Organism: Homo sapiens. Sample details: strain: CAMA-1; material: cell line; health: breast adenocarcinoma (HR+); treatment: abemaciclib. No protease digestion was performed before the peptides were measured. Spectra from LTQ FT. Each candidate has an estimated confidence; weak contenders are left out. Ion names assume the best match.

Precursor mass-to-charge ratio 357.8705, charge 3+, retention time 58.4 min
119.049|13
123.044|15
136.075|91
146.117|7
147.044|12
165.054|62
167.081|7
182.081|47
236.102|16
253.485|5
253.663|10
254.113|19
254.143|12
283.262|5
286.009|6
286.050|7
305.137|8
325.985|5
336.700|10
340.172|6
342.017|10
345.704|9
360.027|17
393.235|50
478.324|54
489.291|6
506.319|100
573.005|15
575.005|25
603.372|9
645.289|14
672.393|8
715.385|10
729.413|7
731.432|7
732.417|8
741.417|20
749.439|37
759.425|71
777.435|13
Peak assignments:
- y1 +Y, 182.081
- b3 +RVH, 393.235
- b4 +L, 506.319
- b4++, 253.663
- b5 +P, 603.372
- b6++ +S, 345.704
- b7 +S, 777.435
- b4-NH3, 489.291
- b6-H2O, 672.393
- b6-H2O++, 336.700
- b7-H2O, 759.425
- a4, 478.324
- a7, 749.439
- Imm-Y, 136.075
ID: RVHLPSSIY (secure, 99%)
Modified residues: none
Precursor mass error: +2.2 ppm
Protein match: Helicase MOV-10 (MOV10, Q9HCE1)
Location: 568-576